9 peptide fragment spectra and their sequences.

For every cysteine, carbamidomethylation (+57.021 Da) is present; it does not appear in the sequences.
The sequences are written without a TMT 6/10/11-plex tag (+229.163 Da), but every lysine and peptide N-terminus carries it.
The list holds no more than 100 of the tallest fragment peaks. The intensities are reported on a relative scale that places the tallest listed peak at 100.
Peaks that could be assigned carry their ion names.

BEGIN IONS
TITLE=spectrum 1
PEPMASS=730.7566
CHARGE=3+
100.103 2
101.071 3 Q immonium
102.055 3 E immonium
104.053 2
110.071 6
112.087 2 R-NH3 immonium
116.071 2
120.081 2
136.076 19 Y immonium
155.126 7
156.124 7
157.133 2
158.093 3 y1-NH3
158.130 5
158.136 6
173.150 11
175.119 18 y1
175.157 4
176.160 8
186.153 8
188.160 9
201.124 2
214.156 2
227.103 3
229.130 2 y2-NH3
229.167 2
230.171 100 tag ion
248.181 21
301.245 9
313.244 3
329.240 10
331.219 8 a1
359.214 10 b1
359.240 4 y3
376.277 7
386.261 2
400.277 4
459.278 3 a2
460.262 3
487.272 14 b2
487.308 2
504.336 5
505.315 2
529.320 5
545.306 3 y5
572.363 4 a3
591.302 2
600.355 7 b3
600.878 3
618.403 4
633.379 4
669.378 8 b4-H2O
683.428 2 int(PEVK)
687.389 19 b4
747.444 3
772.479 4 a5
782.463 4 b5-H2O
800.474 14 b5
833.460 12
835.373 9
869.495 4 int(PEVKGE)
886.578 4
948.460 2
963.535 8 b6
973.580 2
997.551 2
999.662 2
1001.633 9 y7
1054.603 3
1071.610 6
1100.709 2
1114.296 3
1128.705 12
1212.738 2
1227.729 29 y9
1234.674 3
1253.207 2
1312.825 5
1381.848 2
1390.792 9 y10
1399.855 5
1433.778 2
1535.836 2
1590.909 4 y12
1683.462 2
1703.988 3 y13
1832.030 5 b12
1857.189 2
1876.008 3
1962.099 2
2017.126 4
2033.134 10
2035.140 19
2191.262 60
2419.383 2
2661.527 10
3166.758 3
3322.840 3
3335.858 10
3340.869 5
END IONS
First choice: EQISLYPEVKGEIAR [99%]
Elemental formula: C93[13C]8H166N22[15N]2O29
Calculated mass: 2189.2462 Da
Precursor error: +0.8 ppm
Backbone bonds with an ion: 10 of 14
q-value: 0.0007
Species: Homo sapiens

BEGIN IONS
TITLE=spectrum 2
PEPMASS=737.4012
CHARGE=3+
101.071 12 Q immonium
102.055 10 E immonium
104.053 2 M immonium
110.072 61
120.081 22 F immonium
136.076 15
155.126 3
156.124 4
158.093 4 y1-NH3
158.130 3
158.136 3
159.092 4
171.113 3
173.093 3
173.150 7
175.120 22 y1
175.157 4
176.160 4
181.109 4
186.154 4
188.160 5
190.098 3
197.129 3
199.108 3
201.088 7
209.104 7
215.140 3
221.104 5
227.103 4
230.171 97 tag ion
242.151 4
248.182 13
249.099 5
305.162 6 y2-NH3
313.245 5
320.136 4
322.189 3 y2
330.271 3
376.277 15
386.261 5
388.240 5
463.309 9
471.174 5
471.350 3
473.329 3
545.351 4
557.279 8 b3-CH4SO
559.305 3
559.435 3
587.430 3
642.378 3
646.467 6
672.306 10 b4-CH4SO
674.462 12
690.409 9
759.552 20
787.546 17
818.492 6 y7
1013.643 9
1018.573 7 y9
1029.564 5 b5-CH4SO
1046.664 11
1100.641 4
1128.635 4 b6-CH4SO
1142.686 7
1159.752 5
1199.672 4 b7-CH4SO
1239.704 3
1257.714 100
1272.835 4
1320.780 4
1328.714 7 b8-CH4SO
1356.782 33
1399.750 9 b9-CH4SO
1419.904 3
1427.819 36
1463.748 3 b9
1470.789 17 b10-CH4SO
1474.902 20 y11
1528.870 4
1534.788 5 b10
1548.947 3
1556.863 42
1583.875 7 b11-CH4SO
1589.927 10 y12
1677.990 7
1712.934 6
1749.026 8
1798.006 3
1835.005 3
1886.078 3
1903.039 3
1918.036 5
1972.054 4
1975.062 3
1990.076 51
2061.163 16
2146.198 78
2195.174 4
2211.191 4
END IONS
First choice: M[Oxidation]EDDKVAEAAIQIFR [90%]
Elemental formula: C91[13C]8H162N22[15N]2O30S
Calculated mass: 2209.1818 Da
Precursor error: -0.0 ppm
Backbone bonds with an ion: 8 of 14
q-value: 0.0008
Species: Homo sapiens

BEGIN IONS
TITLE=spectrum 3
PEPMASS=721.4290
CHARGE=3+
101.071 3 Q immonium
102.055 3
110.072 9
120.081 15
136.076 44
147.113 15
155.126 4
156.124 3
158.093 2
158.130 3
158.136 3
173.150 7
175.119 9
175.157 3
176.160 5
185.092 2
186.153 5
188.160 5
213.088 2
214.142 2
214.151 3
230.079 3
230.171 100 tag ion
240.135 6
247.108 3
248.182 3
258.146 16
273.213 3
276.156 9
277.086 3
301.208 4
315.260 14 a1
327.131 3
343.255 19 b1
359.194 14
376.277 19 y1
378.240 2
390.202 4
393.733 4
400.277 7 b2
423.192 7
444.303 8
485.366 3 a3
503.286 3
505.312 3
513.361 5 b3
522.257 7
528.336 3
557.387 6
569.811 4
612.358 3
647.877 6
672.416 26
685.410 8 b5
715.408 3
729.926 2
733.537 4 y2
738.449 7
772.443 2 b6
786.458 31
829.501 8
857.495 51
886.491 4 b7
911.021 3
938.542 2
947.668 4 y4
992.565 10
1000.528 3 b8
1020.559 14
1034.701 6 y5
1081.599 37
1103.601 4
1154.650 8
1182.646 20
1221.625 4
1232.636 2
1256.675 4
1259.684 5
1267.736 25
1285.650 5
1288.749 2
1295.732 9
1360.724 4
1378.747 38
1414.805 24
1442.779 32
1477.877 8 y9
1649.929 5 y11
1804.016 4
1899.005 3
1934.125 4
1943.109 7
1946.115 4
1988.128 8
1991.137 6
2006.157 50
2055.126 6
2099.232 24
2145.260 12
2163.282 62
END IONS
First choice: LGLGDSNNQSTLKK [90%]
Elemental formula: C85[13C]12H167N22[15N]3O29
Calculated mass: 2161.2675 Da
Precursor error: -1.1 ppm
Backbone bonds with an ion: 11 of 13
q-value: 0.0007
Species: Homo sapiens

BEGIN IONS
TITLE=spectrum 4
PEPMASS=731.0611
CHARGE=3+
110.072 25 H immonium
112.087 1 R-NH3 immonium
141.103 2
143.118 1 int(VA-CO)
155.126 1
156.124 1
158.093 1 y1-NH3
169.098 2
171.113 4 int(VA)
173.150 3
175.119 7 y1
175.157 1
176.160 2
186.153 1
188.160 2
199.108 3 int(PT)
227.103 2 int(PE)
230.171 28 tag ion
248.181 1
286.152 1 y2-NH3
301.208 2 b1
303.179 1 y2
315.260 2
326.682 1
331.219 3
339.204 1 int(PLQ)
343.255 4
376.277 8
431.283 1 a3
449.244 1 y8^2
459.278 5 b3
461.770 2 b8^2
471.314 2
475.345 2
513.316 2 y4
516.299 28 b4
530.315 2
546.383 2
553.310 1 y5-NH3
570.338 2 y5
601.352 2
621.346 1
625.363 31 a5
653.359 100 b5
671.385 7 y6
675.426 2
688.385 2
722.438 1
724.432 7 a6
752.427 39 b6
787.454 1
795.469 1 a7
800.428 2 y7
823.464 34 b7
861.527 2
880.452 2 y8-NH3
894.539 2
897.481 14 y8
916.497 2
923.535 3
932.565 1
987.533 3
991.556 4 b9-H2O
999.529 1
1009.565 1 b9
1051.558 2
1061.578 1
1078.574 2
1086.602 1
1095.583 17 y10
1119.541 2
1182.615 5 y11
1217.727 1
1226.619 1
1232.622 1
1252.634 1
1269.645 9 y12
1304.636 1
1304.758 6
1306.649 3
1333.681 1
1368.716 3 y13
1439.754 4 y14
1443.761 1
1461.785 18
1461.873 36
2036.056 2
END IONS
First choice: ASAGHVAVSSPTPETGPLQR [99%]
Elemental formula: C91[13C]4H156N27[15N]O31
Calculated mass: 2190.1596 Da
Precursor error: +0.9 ppm
Backbone bonds with an ion: 16 of 19
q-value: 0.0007
Species: Homo sapiens

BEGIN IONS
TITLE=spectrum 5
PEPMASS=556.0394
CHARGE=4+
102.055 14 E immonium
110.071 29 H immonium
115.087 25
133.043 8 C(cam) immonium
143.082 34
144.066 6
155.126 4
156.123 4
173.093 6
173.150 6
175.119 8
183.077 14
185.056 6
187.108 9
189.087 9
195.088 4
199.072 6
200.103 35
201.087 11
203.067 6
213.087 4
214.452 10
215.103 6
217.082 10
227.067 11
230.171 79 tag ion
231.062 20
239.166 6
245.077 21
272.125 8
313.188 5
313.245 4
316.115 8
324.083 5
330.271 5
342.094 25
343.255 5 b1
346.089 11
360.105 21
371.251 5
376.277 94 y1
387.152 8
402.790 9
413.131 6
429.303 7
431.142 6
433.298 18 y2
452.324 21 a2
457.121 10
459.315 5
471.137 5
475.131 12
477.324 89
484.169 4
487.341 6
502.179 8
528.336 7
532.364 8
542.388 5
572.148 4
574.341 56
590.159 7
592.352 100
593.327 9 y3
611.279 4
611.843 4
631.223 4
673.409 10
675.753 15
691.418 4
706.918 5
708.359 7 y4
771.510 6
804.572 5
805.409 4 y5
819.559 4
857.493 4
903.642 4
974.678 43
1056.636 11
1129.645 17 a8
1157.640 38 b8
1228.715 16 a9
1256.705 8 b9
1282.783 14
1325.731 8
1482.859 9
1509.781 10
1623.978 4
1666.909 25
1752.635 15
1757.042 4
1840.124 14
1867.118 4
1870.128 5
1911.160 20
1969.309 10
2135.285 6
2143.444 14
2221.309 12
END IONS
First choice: IHTGERPHVCPDCGK [99%]
Elemental formula: C88[13C]8H155N27[15N]2O27S2
Calculated mass: 2220.1298 Da
Precursor error: -0.6 ppm
Backbone bonds with an ion: 8 of 14
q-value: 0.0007
Species: Homo sapiens

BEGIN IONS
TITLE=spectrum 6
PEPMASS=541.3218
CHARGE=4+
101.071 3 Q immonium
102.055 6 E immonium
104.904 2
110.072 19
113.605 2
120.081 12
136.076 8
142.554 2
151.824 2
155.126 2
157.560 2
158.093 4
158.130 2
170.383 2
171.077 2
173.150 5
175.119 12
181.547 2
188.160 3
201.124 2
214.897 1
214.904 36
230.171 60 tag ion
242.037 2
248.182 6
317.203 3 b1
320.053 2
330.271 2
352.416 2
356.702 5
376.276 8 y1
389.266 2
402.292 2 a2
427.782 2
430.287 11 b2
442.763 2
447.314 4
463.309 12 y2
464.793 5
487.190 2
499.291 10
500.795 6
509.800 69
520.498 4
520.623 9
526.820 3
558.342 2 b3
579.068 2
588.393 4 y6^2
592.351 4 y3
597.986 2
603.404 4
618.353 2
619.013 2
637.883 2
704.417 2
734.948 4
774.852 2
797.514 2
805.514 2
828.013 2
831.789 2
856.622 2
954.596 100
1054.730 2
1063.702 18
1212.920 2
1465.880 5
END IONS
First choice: SIQENGELKIESK [90%]
Elemental formula: C86[13C]12H167N20[15N]3O30
Calculated mass: 2161.2563 Da
Precursor error: +0.8 ppm
Backbone bonds with an ion: 7 of 12
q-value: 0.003
Species: Homo sapiens

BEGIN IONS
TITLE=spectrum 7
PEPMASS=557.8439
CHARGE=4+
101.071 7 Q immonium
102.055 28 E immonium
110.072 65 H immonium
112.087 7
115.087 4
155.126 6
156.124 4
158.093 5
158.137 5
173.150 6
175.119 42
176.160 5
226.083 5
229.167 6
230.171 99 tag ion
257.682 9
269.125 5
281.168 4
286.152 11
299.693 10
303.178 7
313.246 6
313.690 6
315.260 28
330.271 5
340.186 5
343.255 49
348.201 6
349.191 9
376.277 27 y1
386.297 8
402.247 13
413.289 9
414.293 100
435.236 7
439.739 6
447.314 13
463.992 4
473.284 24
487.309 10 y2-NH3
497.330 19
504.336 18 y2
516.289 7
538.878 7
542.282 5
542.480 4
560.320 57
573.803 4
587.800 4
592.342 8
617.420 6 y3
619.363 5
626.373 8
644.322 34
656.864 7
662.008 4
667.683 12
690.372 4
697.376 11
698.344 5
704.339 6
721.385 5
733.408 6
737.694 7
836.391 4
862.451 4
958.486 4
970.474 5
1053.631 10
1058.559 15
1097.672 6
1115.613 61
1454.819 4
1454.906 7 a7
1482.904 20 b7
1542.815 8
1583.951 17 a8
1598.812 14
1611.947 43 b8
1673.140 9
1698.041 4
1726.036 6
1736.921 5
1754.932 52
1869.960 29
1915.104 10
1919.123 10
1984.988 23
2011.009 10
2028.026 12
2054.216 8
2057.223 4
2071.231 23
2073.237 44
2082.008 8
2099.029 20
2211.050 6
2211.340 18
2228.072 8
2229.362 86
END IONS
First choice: HKKGQSEEIQK [90%]
Elemental formula: C87[13C]16H174N22[15N]4O27
Calculated mass: 2227.3460 Da
Precursor error: +0.2 ppm
Backbone bonds with an ion: 4 of 10
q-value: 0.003
Species: Homo sapiens

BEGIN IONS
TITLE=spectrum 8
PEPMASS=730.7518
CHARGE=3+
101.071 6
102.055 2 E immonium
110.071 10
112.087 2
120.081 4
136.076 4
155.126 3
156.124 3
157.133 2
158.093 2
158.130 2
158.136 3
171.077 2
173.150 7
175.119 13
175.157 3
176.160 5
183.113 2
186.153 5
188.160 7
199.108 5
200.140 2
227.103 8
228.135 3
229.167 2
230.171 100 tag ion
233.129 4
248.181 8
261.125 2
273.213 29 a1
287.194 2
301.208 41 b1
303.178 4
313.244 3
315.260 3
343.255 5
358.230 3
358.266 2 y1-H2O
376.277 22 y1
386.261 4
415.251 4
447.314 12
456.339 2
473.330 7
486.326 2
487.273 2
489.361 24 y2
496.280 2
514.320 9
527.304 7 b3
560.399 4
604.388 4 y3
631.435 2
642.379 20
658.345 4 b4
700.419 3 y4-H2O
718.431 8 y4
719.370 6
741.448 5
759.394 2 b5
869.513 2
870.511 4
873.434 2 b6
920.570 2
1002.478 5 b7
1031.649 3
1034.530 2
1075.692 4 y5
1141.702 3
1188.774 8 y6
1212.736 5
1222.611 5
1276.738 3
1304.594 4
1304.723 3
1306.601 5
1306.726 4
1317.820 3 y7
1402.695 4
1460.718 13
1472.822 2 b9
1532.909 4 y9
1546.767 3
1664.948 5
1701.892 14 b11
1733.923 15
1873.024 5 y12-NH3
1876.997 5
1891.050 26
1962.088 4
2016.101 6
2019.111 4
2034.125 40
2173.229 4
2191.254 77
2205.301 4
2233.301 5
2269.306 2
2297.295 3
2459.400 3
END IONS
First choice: APEMTNELKNDLK [99%]
Elemental formula: C87[13C]12H167N20[15N]3O29S
Calculated mass: 2189.2334 Da
Precursor error: +0.1 ppm
Backbone bonds with an ion: 11 of 12
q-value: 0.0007
Species: Homo sapiens

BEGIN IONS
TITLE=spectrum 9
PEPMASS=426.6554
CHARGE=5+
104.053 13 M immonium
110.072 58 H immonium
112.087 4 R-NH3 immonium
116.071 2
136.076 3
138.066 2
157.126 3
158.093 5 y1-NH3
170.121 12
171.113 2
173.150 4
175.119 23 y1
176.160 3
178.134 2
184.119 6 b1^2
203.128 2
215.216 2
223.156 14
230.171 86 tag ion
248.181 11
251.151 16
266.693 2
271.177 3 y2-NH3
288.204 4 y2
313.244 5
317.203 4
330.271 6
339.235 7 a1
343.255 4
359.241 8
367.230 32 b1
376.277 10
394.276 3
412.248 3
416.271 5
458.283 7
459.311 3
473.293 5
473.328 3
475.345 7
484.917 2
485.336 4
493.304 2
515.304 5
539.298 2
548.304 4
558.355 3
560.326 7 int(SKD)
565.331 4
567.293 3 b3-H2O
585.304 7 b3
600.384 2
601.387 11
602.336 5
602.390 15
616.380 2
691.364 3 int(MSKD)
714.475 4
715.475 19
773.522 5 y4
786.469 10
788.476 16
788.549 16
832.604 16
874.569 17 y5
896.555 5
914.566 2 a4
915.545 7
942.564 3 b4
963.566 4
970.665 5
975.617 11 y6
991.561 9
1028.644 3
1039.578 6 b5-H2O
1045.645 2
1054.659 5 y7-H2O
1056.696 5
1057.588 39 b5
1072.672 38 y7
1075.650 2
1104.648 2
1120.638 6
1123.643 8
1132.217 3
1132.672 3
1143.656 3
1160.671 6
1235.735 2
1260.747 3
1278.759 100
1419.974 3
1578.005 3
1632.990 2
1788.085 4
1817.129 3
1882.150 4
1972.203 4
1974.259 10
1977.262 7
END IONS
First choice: HMSKDPTTQKLR [99%]
Elemental formula: C84[13C]12H164N23[15N]3O25S
Calculated mass: 2128.2395 Da
Precursor error: +0.5 ppm
Backbone bonds with an ion: 9 of 11
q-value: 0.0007
Species: Homo sapiens

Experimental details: This sample is of Homo sapiens origin. Digested with trypsin. Recorded on Q Exactive HF-X. Multiply charged fragments may be listed at their singly charged m/z, since the data were charge-deconvoluted.